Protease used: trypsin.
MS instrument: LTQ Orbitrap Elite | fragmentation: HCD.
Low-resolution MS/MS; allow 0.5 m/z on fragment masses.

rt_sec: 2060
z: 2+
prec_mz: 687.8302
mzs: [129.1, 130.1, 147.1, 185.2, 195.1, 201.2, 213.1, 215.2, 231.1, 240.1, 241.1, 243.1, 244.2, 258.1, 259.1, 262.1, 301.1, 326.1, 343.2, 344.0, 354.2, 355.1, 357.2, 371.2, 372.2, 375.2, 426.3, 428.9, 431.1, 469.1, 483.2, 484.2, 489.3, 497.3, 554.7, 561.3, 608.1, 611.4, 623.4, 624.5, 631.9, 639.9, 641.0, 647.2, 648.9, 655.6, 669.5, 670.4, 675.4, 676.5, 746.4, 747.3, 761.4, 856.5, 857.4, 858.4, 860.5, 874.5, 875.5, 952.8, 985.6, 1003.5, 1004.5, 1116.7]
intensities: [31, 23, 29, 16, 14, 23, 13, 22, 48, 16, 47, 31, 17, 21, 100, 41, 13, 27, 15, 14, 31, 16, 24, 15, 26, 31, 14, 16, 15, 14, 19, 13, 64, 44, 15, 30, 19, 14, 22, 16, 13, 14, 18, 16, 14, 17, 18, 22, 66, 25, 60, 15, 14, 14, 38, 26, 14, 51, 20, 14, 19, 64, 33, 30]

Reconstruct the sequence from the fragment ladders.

For precursor m/z 687.8302 and charge 2+: neutral mass 1373.646 Da.

Take water plus a proton (19.018) as the start and read the y series from the C-terminus:
y1 147.1: +128.1 = K/Q
y2 262.1: +115.0 = D
y3 375.2: +113.1 = L/I
y4 489.3: +114.1 = N
y5 675.4: +186.1 = W
y6 746.4: +71.0 = A
y7 874.5: +128.1 = K/Q
y8 1003.5: +129.0 = E
y9 1116.7: +113.2 = L/I
Remaining mass between the last y ion and MH+: 258.0 = perhaps E + E

The b ladder begins at 1.007 (a proton) and is read from the N-terminus:
b2 259.1: +258.1 = perhaps E + E
b3 372.2: +113.1 = L/I

Together the steps give (258.1 Da)LE(K/Q)AWNLD(K/Q), with each open stretch written as its mass. Each L may be isoleucine.

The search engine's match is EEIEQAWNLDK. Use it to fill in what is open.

EE weighs 258.085, for the gap of 258.1.
Its calculated mass is 1373.646 Da, and the precursor gives 1373.646.

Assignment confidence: 99%
Peak assignments: 129.1 = y1-H2O; 147.1 = y1; 231.1 = a2; 241.1 = b2-H2O; 259.1 = b2; 262.1 = y2; 354.2 = b3-H2O; 357.2 = y3-H2O; 372.2 = b3; 375.2 = y3; 483.2 = b4-H2O; 489.3 = y4; 611.4 = b5-H2O; 623.4 = y10++; 675.4 = y5; 676.5 = y5 iso1; 746.4 = y6; 747.3 = y6 iso1; 856.5 = y7-H2O; 874.5 = y7; 875.5 = y7 iso1; 985.6 = y8-H2O; 1003.5 = y8; 1004.5 = y8 iso1; 1116.7 = y9